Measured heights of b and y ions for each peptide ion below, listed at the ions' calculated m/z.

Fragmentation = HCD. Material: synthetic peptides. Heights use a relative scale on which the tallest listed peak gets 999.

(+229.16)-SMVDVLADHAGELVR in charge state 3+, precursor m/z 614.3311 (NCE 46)
175.119 240 y_1
274.187 20 y_2
317.202 140 b_1
387.271 70 y_3
391.219 30 y_7^2
448.243 230 b_2
516.314 30 y_4
547.311 130 b_3
573.336 150 y_5
644.373 220 y_6
662.338 999 b_4
663.340 390 b_11^2
761.406 200 b_5
781.432 130 y_7
874.491 50 b_6
896.458 30 y_8
945.528 10 b_7
967.496 40 y_9
1060.555 50 b_8

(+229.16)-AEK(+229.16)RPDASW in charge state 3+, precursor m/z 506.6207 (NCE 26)
205.097 615 y_1
292.129 461 y_2
301.207 77 b_1
394.258 154 b_3^2
430.250 615 b_2
472.308 538 b_4^2
544.806 999 y_7^2
575.246 231 y_5
578.348 231 b_6^2
657.383 384 b_8^2

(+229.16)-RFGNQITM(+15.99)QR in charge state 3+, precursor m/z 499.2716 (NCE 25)
175.119 739 y_1
193.639 100 b_1^2
267.173 100 b_2^2
276.134 110 y_4^2
295.684 80 b_3^2
303.178 150 y_2
332.676 50 y_5^2
352.706 579 b_4^2
416.735 619 b_5^2
450.213 100 y_3
473.277 709 b_6^2
482.237 90 y_8^2
523.801 519 b_7^2
551.261 999 y_4
597.319 559 b_8^2
661.348 709 b_9^2
664.345 330 y_5
704.404 60 b_4
792.403 90 y_6
832.463 50 b_5

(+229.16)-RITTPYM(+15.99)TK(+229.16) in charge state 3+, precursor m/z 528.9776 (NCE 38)
193.639 110 b_1^2
300.705 77 b_3^2
351.229 263 b_4^2
376.276 801 y_1
399.755 110 b_5^2
442.741 165 y_5^2
477.323 999 y_2
481.287 505 b_6^2
554.805 143 b_7^2
600.403 33 b_3
624.359 395 y_3
701.451 121 b_4
787.422 99 y_4
884.475 44 y_5
961.567 88 b_6

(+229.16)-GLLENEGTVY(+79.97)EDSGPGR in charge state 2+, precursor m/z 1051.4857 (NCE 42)
175.119 280 y_1
232.140 20 y_2
287.192 519 b_1
329.193 140 y_3
386.215 180 y_4
400.276 539 b_2
473.247 999 y_5
513.360 290 b_3
588.274 110 y_6
642.402 240 b_4
756.445 160 b_5
885.488 80 b_6
942.509 80 b_7
960.346 20 y_8
1043.557 90 b_8
1217.483 50 y_11

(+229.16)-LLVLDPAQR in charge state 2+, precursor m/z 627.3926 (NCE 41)
175.119 130 y_1
303.178 20 y_2
343.254 190 b_1
456.338 200 b_2
471.267 999 y_4
555.407 180 b_3
668.491 60 b_4
783.518 300 b_5
798.447 20 y_7
911.531 30 y_8